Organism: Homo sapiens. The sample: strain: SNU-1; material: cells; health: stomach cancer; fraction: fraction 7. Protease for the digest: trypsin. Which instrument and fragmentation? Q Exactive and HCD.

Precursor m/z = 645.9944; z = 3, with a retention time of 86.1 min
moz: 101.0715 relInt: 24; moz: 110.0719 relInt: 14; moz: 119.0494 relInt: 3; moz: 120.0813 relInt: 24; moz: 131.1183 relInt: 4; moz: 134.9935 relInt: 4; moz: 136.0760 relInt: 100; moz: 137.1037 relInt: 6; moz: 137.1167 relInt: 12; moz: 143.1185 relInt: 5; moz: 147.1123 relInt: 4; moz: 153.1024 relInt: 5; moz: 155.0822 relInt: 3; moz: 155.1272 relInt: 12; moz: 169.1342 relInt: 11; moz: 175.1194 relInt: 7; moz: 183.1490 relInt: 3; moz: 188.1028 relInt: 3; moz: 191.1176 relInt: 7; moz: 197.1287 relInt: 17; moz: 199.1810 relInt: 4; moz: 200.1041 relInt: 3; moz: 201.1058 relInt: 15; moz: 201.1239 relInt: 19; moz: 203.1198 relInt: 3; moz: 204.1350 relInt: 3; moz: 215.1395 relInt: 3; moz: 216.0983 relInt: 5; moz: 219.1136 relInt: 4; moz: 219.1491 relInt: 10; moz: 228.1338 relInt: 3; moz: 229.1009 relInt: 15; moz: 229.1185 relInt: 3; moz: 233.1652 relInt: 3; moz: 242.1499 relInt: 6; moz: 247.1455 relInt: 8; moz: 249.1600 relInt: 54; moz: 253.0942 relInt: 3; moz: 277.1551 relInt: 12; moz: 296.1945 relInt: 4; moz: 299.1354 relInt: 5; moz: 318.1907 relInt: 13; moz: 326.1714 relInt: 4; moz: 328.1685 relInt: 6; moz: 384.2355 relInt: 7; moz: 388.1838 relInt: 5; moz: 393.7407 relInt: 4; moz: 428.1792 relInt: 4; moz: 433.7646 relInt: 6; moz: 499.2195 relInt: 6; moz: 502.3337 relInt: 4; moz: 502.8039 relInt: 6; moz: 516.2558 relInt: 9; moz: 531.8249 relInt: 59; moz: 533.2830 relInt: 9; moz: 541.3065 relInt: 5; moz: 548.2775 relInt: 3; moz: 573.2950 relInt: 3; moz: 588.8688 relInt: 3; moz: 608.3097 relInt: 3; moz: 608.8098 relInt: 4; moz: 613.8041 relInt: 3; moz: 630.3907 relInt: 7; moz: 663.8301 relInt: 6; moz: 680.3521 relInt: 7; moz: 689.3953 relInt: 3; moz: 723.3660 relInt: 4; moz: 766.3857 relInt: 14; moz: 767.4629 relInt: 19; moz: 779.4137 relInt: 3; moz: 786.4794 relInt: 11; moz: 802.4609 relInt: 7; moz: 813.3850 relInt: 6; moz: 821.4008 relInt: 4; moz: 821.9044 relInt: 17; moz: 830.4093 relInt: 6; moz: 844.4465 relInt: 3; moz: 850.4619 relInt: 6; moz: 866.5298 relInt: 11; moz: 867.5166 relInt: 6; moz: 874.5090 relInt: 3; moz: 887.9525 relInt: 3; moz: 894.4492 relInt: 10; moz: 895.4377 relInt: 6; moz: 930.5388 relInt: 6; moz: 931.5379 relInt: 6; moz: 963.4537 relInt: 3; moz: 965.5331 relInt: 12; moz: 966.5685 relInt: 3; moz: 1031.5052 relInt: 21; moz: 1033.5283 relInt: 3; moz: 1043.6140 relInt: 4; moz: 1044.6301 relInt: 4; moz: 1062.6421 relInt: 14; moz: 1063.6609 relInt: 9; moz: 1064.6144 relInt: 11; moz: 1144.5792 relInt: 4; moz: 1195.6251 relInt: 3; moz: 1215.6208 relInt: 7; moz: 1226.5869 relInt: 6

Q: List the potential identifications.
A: {"YLQSTQAIHDVFSQYK[Label:13C(6)15N(2)]": "firm"}

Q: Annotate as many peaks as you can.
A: 155.1272 y1, 318.1907 y2, 533.2830 y4, 680.3521 y5, 779.4137 y6, 894.4492 y7, 1031.5052 y8, 516.2558 y8++, 1144.5792 y9, 1215.6208 y10, 608.3097 y10++, 766.3857 y13++, 830.4093 y14++, 277.1551 b2, 137.1167 y1-H2O, 663.8301 y11-NH3++, 821.4008 y14-H2O++, 821.9044 y14-NH3++, 388.1838 b3-NH3, 249.1600 a2, 101.0715 immonium Q, 110.0719 immonium H, 120.0813 immonium F, 136.0760 immonium Y, 608.8098 y10++ isotope

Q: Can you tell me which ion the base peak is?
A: m/z 136.0760 is due to immonium Y, that is, the immonium ion of tyrosine.

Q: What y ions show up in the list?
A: y1, y2, y4, y5, y6, y7, y8, y9, y10, y13 and y14.